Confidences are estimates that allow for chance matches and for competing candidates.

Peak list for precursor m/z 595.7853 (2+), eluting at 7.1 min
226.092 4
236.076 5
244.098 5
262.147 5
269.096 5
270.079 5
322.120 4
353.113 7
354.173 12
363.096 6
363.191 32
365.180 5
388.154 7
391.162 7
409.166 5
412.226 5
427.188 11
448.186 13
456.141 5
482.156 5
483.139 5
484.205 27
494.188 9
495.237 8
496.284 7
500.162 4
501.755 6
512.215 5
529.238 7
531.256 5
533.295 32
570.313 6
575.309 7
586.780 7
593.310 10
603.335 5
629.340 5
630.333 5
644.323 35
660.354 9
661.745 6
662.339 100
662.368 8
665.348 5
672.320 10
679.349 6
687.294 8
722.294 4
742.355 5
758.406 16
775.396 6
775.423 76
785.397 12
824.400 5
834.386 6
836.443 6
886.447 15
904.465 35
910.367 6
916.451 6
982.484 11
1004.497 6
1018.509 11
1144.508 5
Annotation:
363.19,y3
533.30,y5
586.78,p-H2O++
644.32,y6-H2O
662.34,y6
775.42,y7
904.47,y8
1018.51,y9
Proposed sequence: GDNEIEGLTDK
Conf.: confident
Runners-up: none
Modifications: none
Mass error: +8.2 ppm
Matched intensity: 45%
Cleavages seen: 6 of 10
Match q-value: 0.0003
Protein match: 40S ribosomal protein S6, putative (PBK173_000416500, A0A122ISR1)
Protein positions: 117-127
Neutral mass: 1189.556 Da
Order taken from the database: G1-D2, G7-L8, T9-K11

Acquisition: Proteins were proteolysed with trypsin.